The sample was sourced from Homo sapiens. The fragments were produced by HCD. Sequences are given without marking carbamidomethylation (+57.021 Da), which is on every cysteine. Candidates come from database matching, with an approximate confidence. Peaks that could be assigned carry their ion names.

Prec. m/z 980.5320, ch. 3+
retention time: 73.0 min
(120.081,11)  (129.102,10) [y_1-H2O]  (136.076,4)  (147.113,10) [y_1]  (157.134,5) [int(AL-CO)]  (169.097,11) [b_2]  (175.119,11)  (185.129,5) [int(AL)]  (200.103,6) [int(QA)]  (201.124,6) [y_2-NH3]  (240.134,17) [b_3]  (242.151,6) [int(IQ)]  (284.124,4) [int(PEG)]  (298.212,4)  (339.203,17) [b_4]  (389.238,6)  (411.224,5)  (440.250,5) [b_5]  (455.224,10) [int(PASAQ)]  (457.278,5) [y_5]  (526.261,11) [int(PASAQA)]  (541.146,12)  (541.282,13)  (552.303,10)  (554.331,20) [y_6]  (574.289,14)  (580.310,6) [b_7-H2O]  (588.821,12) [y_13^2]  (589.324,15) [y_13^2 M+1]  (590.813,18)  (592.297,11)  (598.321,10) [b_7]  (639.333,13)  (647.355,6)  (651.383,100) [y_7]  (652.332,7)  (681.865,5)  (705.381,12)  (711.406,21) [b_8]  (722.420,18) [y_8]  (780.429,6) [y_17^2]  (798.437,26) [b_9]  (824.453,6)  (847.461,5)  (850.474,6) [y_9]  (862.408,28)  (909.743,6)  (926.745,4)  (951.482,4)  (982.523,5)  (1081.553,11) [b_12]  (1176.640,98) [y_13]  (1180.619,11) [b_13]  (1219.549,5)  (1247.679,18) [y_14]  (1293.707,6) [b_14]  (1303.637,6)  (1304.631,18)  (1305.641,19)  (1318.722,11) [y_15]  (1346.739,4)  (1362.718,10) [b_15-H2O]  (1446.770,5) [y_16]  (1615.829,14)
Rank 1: PAAVTSALSPEGVLSIQAAPASAQAPPPAAAK [99%]
Modifications: none; Elemental formula: C130H215N35O42; Calculated monoisotopic mass: 2938.5764 Da; Precursor error: -0.8 ppm; Matched intensity: 65%; Backbone bonds with an ion: 21 of 31; From protein: Heat shock protein beta-6 (HSPB6, O14558)